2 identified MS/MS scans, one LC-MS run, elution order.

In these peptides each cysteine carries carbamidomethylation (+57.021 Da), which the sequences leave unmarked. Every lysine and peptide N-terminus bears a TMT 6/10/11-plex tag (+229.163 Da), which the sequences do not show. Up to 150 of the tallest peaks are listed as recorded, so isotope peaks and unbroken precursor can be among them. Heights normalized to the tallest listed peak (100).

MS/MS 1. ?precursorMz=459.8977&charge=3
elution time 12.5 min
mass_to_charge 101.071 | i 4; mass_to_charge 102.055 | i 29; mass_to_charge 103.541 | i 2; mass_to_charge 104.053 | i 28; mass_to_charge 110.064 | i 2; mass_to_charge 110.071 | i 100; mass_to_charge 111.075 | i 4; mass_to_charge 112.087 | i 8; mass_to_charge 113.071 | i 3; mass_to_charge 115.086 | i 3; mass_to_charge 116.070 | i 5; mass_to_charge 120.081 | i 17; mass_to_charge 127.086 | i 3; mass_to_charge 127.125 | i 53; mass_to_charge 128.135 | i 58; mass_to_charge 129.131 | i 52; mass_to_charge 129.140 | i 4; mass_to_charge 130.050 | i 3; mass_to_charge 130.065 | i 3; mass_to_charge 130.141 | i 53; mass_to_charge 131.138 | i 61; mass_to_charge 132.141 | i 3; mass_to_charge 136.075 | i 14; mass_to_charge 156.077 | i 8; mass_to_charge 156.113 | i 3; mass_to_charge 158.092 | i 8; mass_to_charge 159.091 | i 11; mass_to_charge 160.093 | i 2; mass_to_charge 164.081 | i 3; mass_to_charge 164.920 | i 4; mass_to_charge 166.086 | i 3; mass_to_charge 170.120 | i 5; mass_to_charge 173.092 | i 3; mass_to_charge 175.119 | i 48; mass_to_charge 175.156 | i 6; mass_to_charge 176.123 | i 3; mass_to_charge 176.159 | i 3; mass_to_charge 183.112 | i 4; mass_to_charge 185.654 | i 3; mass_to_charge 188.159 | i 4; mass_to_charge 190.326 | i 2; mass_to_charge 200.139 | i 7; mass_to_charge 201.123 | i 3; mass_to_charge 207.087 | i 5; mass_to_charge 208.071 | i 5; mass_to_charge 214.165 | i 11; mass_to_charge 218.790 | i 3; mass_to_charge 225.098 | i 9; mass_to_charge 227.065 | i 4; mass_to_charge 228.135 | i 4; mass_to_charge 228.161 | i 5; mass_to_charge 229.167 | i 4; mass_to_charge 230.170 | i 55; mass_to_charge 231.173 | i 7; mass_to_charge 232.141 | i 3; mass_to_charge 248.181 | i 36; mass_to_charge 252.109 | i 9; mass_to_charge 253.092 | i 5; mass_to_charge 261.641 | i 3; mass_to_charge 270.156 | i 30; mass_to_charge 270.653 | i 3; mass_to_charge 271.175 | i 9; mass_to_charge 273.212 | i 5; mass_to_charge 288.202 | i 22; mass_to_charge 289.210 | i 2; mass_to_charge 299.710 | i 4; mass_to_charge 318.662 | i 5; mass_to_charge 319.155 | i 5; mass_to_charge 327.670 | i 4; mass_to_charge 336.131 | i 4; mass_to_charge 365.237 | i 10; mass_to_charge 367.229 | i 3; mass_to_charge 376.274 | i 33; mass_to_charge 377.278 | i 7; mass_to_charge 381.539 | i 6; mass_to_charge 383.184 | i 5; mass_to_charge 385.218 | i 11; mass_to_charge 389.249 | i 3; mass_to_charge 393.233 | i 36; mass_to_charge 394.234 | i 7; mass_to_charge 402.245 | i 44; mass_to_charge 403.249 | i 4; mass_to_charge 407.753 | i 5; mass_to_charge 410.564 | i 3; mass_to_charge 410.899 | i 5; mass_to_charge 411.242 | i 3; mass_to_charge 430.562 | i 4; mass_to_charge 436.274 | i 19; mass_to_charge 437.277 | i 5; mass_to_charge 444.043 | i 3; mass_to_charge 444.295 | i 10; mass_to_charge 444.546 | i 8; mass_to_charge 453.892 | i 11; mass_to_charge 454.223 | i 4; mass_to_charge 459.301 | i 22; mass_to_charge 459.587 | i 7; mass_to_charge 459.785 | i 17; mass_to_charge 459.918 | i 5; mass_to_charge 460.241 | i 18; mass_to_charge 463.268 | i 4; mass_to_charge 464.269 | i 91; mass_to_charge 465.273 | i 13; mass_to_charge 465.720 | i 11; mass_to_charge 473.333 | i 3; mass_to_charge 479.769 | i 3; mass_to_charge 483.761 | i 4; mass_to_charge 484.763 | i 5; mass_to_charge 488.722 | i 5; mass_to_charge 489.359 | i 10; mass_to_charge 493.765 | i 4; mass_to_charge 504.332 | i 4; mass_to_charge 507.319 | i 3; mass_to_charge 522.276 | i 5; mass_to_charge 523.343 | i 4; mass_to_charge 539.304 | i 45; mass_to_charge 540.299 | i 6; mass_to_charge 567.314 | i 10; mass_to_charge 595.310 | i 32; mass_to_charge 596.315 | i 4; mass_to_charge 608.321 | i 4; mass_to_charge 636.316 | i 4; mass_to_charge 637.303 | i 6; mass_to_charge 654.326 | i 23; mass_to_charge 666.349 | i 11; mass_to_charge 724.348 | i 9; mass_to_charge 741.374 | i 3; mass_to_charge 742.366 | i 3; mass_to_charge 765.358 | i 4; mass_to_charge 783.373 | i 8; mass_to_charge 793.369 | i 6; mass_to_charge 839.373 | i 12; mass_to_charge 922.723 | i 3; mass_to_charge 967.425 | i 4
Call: YAMEN(+0.98)HNLR (0.99)
Mods: deamidation on N5 | Elemental formula: C56[13C]4H93N16[15N]O18S | Calculated mass: 1376.6710 Da | Cleavages seen: 8 of 8 | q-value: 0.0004
Fragment ions: imm. E = 102.055, imm. M = 104.053, imm. H = 110.071, imm. H isotope = 111.075, imm. R-NH3 = 112.087, reporter = 127.125, reporter = 128.135, reporter = 129.131, reporter = 129.140, reporter = 130.141, reporter = 131.138, reporter isotope = 132.141, imm. Y = 136.075, y1-NH3 = 158.092, y1 = 175.119, y1 isotope = 176.123, internal NL-CO = 200.139, internal N(+0.98)H-CO = 225.098, internal NL = 228.135, tag ion = 230.170, tag ion isotope = 231.173, internal HN = 252.109, internal N(+0.98)H = 253.092, y4-NH3++ = 261.641, y4++ = 270.156, y2-NH3 = 271.175, y2 = 288.202, y5-NH3++ = 319.155, y5++ = 327.670, a1 = 365.237, y6-H2O++ = 383.184, y3-NH3 = 385.218, b1 = 393.233, b1 isotope = 394.234, y3 = 402.245, y3 isotope = 403.249, a2 = 436.274, a2 isotope = 437.277, parent-H2O+++ = 453.892, parent-H2O+++ isotope = 454.223, b2 = 464.269, b2 isotope = 465.273, b6++ = 488.722, y4-NH3 = 522.276, y4 = 539.304, a3 = 567.314, b3 = 595.310, b3 isotope = 596.315, y5-NH3 = 637.303, y5 = 654.326, b4 = 724.348, y6-H2O = 765.358, y6 = 783.373, b5 = 839.373

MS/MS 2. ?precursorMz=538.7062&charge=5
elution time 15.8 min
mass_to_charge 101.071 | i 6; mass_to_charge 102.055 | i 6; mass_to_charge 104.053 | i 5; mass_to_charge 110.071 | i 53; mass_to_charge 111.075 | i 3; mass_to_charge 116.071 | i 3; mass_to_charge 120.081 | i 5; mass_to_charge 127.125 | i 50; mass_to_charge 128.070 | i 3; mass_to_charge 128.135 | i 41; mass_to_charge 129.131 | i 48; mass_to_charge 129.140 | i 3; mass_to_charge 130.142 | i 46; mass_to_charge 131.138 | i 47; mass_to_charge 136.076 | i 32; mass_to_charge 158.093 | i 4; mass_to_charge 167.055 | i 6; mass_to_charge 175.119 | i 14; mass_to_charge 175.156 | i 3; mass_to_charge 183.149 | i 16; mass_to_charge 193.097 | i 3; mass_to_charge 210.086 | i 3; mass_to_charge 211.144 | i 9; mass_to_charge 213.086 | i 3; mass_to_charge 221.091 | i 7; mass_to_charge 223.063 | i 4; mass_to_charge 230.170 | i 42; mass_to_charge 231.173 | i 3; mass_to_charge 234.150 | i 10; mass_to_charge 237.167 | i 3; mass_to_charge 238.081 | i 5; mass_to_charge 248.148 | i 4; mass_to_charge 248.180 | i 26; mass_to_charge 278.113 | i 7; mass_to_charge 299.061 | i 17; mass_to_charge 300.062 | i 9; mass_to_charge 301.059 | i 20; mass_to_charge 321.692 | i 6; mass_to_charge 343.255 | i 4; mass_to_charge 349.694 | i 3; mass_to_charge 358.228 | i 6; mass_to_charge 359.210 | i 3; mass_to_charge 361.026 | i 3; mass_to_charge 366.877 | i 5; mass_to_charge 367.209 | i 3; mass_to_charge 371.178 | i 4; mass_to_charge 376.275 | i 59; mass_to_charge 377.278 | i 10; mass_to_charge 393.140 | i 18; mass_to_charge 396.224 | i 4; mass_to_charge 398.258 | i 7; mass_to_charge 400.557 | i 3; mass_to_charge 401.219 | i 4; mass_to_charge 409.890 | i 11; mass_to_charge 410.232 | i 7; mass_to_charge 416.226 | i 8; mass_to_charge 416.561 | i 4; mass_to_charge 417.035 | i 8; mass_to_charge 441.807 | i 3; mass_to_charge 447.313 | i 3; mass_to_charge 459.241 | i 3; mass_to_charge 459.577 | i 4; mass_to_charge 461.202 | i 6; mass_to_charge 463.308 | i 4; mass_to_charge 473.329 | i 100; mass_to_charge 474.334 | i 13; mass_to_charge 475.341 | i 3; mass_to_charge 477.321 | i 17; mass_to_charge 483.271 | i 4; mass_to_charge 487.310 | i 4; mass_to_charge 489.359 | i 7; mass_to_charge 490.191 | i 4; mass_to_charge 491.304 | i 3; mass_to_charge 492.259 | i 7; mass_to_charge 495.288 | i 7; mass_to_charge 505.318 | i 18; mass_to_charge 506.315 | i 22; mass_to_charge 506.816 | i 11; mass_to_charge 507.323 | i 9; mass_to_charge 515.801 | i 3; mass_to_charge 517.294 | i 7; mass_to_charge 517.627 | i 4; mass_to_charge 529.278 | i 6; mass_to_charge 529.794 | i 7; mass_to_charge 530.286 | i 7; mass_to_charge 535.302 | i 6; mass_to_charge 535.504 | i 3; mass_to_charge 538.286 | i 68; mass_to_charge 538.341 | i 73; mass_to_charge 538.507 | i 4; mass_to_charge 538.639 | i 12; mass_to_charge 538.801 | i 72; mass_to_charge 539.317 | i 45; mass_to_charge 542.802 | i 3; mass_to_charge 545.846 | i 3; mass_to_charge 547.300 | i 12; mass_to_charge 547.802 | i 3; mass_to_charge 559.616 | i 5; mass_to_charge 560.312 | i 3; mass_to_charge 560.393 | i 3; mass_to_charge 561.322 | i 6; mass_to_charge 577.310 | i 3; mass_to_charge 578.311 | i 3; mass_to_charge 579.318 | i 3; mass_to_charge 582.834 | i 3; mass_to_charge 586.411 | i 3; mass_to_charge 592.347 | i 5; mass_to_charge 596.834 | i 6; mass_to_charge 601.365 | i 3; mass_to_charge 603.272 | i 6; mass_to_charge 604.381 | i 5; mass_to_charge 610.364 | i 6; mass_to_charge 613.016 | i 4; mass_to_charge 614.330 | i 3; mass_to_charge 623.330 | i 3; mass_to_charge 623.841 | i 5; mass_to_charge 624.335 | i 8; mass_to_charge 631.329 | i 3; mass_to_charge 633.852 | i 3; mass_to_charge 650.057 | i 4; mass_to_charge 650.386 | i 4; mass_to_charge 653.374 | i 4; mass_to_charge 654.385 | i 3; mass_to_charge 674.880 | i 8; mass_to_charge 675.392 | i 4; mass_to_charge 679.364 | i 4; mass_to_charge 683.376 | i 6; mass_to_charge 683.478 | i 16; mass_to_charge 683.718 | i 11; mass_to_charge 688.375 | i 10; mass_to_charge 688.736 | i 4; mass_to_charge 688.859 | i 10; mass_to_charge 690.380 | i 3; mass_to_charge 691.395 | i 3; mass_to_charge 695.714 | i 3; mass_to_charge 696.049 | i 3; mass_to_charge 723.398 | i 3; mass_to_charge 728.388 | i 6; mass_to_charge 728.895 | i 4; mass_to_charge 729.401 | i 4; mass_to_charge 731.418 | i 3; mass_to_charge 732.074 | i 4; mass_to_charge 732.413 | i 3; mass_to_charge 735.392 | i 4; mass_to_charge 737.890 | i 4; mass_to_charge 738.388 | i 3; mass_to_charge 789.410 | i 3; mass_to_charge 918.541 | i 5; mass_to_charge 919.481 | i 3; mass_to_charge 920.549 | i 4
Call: QHMDKELEEKEVEK isolated at M+1 (0.99)
Mods: only the fixed ones | Elemental formula: C106[13C]16H202N24[15N]4O36S | Calculated mass: 2687.4975 Da | Cleavages seen: 11 of 13 | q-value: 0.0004
Fragment ions: imm. Q = 101.071, imm. E = 102.055, imm. M = 104.053, imm. H = 110.071, imm. H isotope = 111.075, reporter = 127.125, reporter = 128.135, reporter = 129.131, reporter = 129.140, reporter = 130.142, reporter = 131.138, tag ion = 230.170, tag ion isotope = 231.173, b2++ = 248.148, b1 = 358.228, b5+++ = 366.877, b5+++ isotope = 367.209, b4++ = 371.178, y1 = 376.275, y1 isotope = 377.278, b6+++ = 409.890, y2-H2O = 487.310, b2 = 495.288, y2 = 505.318, parent^5 = 538.507, y5++ = 545.846, y6-H2O++ = 601.365, y3 = 604.381, y6++ = 610.364, b6++ = 614.330, y10+++ = 650.057, y10+++ isotope = 650.386, y7++ = 674.880, b11+++ = 695.714, b11+++ isotope = 696.049, y12+++ = 732.074, y12+++ isotope = 732.413, b8++ = 735.392

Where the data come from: The sample material stems from Gallus gallus. Recorded for this sample: strain: specific-pathogen-free chicken; material: bursa of Fabricius; fraction: 5. Protease used: trypsin. Data were collected with HCD fragmentation on Q Exactive Plus.